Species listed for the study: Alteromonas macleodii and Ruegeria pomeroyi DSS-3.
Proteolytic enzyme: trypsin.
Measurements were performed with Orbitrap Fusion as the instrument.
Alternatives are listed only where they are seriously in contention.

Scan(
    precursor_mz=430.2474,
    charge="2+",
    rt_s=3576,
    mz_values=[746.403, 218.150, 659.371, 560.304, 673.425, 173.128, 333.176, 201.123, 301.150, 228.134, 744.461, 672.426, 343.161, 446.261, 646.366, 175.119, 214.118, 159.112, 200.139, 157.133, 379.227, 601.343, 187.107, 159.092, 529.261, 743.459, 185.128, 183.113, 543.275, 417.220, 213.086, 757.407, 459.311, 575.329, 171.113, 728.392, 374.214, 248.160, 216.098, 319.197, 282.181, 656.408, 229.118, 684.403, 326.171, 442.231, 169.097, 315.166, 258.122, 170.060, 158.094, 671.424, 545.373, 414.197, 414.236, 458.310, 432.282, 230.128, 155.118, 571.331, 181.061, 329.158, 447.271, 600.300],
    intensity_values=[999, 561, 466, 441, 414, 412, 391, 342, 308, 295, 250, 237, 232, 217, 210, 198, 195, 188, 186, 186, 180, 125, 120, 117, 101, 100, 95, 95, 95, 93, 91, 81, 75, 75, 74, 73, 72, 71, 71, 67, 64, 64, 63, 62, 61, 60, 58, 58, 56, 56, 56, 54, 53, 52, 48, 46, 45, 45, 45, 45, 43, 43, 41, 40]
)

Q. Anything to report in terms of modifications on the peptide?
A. None.

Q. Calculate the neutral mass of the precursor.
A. The neutral mass is 858.480 Da, from (m/z − 1.00728) × 2.

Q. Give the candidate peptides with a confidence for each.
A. ISVNLDAK
P(correct): 0.99

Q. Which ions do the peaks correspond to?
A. int SV-CO at 159.112; int SV-H2O at 169.097; a2 at 173.128; b2-H2O at 183.113; int SV at 187.107; y2-H2O at 200.139; b2 at 201.123; int VN at 214.118; y2 at 218.150; int NL at 228.134; int LD at 229.118; b3-H2O at 282.181; int SVN at 301.150; y3-H2O at 315.166; y3 at 333.176; int NLD at 343.161; int NLDA at 414.197; b4 at 414.236; int VNLD at 442.231; y4 at 446.261; y5-NH3 at 543.275; y5 at 560.304; y6 at 659.371; y7-H2O at 728.392; y7 at 746.403

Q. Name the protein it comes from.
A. DNA-binding response regulator CtrA (ctrA, Q5LST7, Ruegeria pomeroyi), residues 132 to 139.

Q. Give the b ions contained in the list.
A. b2 and b4.